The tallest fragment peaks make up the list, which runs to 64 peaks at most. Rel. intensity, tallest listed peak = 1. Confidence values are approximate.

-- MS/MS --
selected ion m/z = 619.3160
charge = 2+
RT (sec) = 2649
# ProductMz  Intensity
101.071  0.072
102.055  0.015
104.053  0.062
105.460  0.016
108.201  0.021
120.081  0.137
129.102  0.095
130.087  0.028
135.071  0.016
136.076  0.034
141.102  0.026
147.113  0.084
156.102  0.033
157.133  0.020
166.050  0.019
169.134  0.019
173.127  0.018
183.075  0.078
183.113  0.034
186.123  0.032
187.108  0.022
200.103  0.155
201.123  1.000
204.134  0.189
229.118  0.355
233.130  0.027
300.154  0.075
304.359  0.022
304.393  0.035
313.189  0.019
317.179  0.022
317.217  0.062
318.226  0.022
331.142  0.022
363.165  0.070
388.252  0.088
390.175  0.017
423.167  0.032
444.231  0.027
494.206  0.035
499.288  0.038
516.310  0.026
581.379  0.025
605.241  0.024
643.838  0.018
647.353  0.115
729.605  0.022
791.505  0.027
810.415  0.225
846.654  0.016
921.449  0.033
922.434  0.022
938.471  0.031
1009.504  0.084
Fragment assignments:
101.071 → imm. Q
104.053 → imm. M
129.102 → y1-H2O
130.087 → y1-NH3
136.076 → imm. Y
147.113 → y1
186.123 → y2-H2O
187.108 → y2-NH3
200.103 → internal-AQ
201.123 → a2
204.134 → y2
229.118 → b2
300.154 → b3
313.189 → internal-IAQ
317.217 → y3
331.142 → internal-MQA
363.165 → internal-AQY
388.252 → y4
423.167 → internal-QYM
494.206 → internal-AQYM
499.288 → y5-NH3
516.310 → y5
647.353 → y6
810.415 → y7
921.449 → y8-NH3
938.471 → y8
1009.504 → y9
Top candidate: DIAQYMQALGK (99%)
Modifications: none
Chemical formula: C54H88N14O17S
Calculated monoisotopic mass: 1236.6173 Da
Bond coverage: 9 of 10
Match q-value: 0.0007
Protein match: PCI domain-containing protein (PCOR1329_LOCUS69454, A0ABN9WPV5)
Position in protein: 194-204
Residues whose order the peaks leave open: D1-I2

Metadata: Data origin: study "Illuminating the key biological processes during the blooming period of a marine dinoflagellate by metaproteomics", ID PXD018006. The sample under study is from Prorocentrum donghaiense. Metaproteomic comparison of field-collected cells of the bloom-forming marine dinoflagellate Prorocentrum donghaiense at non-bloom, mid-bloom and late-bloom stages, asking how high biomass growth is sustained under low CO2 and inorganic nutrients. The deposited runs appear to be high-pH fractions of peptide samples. Sample details: material: cells (field phytoplankton); setting: coastal sea, dinoflagellate bloom area; extract: tryptic peptides, high-pH reversed-phase fraction. The peptides come from proteins digested with trypsin. Instrument used: Q Exactive HF. Fragmentation used: HCD.